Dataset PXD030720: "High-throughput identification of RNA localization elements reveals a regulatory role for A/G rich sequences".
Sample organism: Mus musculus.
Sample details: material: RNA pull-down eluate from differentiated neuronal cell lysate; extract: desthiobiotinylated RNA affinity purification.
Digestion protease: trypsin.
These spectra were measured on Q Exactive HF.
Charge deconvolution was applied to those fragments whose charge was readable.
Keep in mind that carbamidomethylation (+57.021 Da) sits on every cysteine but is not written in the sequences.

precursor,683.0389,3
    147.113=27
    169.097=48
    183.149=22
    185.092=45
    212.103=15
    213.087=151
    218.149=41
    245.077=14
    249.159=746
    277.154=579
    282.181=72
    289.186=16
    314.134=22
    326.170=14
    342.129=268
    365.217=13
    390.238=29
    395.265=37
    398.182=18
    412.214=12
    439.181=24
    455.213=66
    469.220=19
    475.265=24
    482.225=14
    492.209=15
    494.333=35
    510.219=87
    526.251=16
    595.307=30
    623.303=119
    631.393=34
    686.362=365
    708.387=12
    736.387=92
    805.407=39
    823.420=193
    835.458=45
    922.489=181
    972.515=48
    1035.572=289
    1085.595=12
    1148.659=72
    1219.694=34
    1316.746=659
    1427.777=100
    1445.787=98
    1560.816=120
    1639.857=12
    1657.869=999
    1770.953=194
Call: YILPDEPAIIVHPNWAAK - 99%
Theoretical neutral mass: 2046.0938 Da; Mass error: +0.5 ppm; Share of listed intensity explained: 94%; Cleavages seen: 15 of 17; From protein: Cell division cycle and apoptosis regulator protein 1 (Ccar1, Q8CH18); Organism: Mus musculus; Precursor neutral mass: 2046.095 Da
Assigned peaks: y1 147.113 | y2 218.149 | y3 289.186 | y4 475.265 | y6 686.362 | y7 823.420 | y7 2+ 412.214 | y8 922.489 | y9 1035.572 | y10 1148.659 | y11 1219.694 | y12 1316.746 | y13 1445.787 | y14 1560.816 | y15 1657.869 | y16 1770.953 | b2 277.154 | b3 390.238 | y13-H2O 1427.777 | y15-H2O 1639.857 | a2 249.159 | internal-PA 169.097 | internal-PD-CO 185.092 | internal-PN 212.103 | internal-PD 213.087 | internal-DE 245.077 | internal-PAI 282.181 | internal-LPD 326.170 | internal-PDE 342.129 | internal-PAII 395.265 | internal-PNW 398.182 | internal-PDEP 439.181 | internal-LPDE 455.213 | internal-PNWA 469.220 | internal-PAIIV 494.333 | internal-PDEPA 510.219 | internal-PDEPAI 623.303 | internal-PAIIVH 631.393